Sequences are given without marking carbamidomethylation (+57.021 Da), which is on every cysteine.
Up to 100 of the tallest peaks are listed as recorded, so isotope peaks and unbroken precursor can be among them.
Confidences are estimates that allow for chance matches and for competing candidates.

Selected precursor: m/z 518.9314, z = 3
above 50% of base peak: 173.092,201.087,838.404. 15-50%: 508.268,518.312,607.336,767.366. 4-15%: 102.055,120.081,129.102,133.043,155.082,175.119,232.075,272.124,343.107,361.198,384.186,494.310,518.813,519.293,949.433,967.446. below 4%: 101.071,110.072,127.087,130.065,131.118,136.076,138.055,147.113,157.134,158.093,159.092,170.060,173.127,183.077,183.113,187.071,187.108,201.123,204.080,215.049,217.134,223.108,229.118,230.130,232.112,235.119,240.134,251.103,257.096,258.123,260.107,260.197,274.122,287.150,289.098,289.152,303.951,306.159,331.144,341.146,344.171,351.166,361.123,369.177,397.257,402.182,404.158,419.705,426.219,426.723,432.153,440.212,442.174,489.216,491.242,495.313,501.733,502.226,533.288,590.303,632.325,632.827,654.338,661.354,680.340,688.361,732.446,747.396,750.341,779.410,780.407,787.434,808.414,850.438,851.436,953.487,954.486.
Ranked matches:
- LCQSLGELCPHLK (strong)
Modified residues: only the fixed ones
Theoretical neutral mass: 1553.7694 Da
Precursor error: +1.9 ppm
Intensity explained: 8%
Measured neutral mass: 1553.772 Da
Order taken from the database: L1-C2, G6-L8
Peak assignments: 101.071: imm Q | 102.055: imm E | 110.072: imm H | 129.102: y1-H2O | 133.043: imm C(cam) | 147.113: y1 | 260.197: y2 | 274.122: b2 | 397.257: y3 | 402.182: b3 | 489.216: b4 | 494.310: y4 | 495.313: y4 M+1 | 632.325: y11-H2O^2+ | 632.827: y11-H2O^2+ M+1 | 654.338: y5 | 953.487: y8 | 954.486: y8 M+1
Likely also present: AEACVFWR, 2+, precursor 519.75. Ions: 175.119: y1 | 201.087: b2 | 272.124: b3 | 361.198: y2 | 432.153: b4 | 508.268: y3 | 607.336: y4 | 767.366: y5 | 838.404: y6 | 967.446: y7

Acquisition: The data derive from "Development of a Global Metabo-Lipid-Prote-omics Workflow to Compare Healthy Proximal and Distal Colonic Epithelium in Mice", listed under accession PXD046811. The sample derives from Mus musculus. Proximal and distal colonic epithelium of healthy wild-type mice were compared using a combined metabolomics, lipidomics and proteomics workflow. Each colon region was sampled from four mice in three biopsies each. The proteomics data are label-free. Protease: trypsin. Instrument = Q Exactive HF-X; fragmentation = HCD.